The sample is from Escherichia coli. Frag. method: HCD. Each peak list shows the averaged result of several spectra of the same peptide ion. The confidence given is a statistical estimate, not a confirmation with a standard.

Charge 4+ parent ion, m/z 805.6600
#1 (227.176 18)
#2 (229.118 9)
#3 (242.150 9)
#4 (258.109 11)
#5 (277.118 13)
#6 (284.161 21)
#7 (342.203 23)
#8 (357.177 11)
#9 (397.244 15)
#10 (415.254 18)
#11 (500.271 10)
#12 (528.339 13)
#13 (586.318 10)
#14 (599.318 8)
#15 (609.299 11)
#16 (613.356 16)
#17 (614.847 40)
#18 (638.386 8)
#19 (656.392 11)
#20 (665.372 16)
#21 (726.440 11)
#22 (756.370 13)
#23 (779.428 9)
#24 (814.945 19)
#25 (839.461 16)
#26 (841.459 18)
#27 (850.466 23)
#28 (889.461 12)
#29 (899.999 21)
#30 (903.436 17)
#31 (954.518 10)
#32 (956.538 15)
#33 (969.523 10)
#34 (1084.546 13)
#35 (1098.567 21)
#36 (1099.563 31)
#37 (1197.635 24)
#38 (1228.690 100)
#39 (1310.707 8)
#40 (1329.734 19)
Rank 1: INSHLLYISTFIQDVGAM(+15.99)TPVFFAFTDR
Confidence in the match: possible, 60%
Identified fragments:
#1 (227.176 18) "?"
#2 (229.118 9) "?"
#3 (242.150 9) "?"
#4 (258.109 11) "?"
#5 (277.118 13) "?"
#6 (284.161 21) "?"
#7 (342.203 23) "?"
#8 (357.177 11) "?"
#9 (397.244 15) "?"
#10 (415.254 18) "?"
#11 (500.271 10) "?"
#12 (528.339 13) "?"
#13 (586.318 10) "?"
#14 (599.318 8) "?"
#15 (609.299 11) "y5"
#16 (613.356 16) "?"
#17 (614.847 40) "?"
#18 (638.386 8) "?"
#19 (656.392 11) "?"
#20 (665.372 16) "?"
#21 (726.440 11) "?"
#22 (756.370 13) "y6"
#23 (779.428 9) "?"
#24 (814.945 19) "?"
#25 (839.461 16) "?"
#26 (841.459 18) "b7"
#27 (850.466 23) "?"
#28 (889.461 12) "?"
#29 (899.999 21) "?"
#30 (903.436 17) "y7"
#31 (954.518 10) "?"
#32 (956.538 15) "?"
#33 (969.523 10) "?"
#34 (1084.546 13) "?"
#35 (1098.567 21) "?"
#36 (1099.563 31) "y9"
#37 (1197.635 24) "?"
#38 (1228.690 100) "?"
#39 (1310.707 8) "?"
#40 (1329.734 19) "?"